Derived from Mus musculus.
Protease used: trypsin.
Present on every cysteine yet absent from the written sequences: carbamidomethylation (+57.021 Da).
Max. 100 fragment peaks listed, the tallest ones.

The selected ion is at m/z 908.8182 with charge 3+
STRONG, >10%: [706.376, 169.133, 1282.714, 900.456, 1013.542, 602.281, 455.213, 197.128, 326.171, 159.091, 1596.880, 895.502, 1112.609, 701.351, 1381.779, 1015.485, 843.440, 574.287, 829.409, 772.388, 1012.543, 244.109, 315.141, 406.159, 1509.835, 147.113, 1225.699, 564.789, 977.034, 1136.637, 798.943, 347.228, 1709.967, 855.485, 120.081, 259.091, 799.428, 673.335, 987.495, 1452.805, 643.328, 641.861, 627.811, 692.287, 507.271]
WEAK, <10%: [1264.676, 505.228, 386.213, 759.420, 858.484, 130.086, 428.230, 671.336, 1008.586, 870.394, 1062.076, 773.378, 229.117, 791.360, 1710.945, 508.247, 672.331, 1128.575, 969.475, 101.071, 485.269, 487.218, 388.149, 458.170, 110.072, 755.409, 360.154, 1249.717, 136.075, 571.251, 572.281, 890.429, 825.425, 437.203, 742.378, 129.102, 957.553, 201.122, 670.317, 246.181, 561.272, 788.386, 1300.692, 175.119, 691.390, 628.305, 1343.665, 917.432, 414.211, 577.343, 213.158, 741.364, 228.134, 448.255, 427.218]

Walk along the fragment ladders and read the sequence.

Taking the precursor at m/z 908.8182 with its charge of 3+, we get a neutral mass of 2723.433 Da.

y ladder, starting at 19.018 for water plus a proton, read from the C-terminus:
y1 147.113: +128.095 = K
y2 246.181: +99.068 = V
y3 347.228: +101.047 = T
y? 706.376: +359.148 = a gap, not read here
y? 843.440: +137.064 = H
y? 900.456: +57.016 = G
y? 1013.542: +113.086 = L/I
y? 1112.609: +99.067 = V
y? 1225.699: +113.090 = L/I
y? 1282.714: +57.015 = G
y? 1381.779: +99.065 = V
y? 1452.805: +71.026 = A
y? 1509.835: +57.030 = G
y? 1596.880: +87.045 = S
y? 1709.967: +113.087 = L/I
Beyond the last y ion, up to the whole peptide (MH+): 1014.47 = a gap, not read here

Stepping through the b ions from the N-terminus, beginning from a proton (1.007):
b2 197.128: +196.121 = perhaps P + V (order unknown)
b3 326.171: +129.043 = E
b4 455.213: +129.042 = E
b5 602.281: +147.068 = F
b6 701.351: +99.070 = V
b7 772.388: +71.037 = A
b8 829.409: +57.021 = G
b9 1015.485: +186.076 = W
b10 1128.575: +113.090 = L/I
b? 1343.665: +215.090 = perhaps N + T, or Q + S (order unknown)

Together the steps give [196.121]EEFVAGWLSGAVGLVLGH[359.148]TVK, with each open stretch written as its mass. Mass does not tell L from I, so L stands for either.

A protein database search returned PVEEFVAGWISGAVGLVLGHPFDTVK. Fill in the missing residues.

- PV: calculated 196.121, observed 196.121
- PFD: calculated 359.148, observed 359.148
Calculated mass 2723.432 Da; observed 2723.433 Da.

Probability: 0.99
Identified fragments: [(147.113, "y1 +K"), (246.181, "y2 +V"), (347.228, "y3 +T"), (706.376, "y6 +PFD"), (843.440, "y7 +H"), (900.456, "y8 +G"), (1013.542, "y9 +L"), (507.271, "y9++"), (1112.609, "y10 +V"), (1225.699, "y11 +L"), (1282.714, "y12 +G"), (641.861, "y12++"), (1381.779, "y13 +V"), (691.390, "y13++"), (1452.805, "y14 +A"), (1509.835, "y15 +G"), (1596.880, "y16 +S"), (798.943, "y16++"), (1709.967, "y17 +I"), (855.485, "y17++"), (977.034, "y19++ +GW"), (1012.543, "y20++ +A"), (1062.076, "y21++ +V"), (1264.676, "y24++ +EEF"), (197.128, "b2 +PV"), (326.171, "b3 +E"), (455.213, "b4 +E"), (602.281, "b5 +F"), (701.351, "b6 +V"), (772.388, "b7 +A"), (829.409, "b8 +G"), (1015.485, "b9 +W"), (1128.575, "b10 +I"), (1343.665, "b13 +SGA"), (129.102, "y1-H2O"), (130.086, "y1-NH3"), (825.425, "y7-H2O"), (437.203, "b4-H2O"), (169.133, "a2"), (427.218, "a4"), (574.287, "a5"), (987.495, "a9"), (201.122, "IS internal"), (213.158, "LV internal"), (228.134, "VAG internal"), (229.117, "VE internal"), (244.109, "GW internal"), (259.091, "EE internal"), (360.154, "PFD internal"), (388.149, "EEF-H2O internal"), (406.159, "EEF internal"), (414.211, "VAGW internal"), (428.230, "AGWI internal"), (505.228, "VEEF internal"), (110.072, "imm(H)"), (120.081, "imm(F)"), (159.091, "imm(W)")]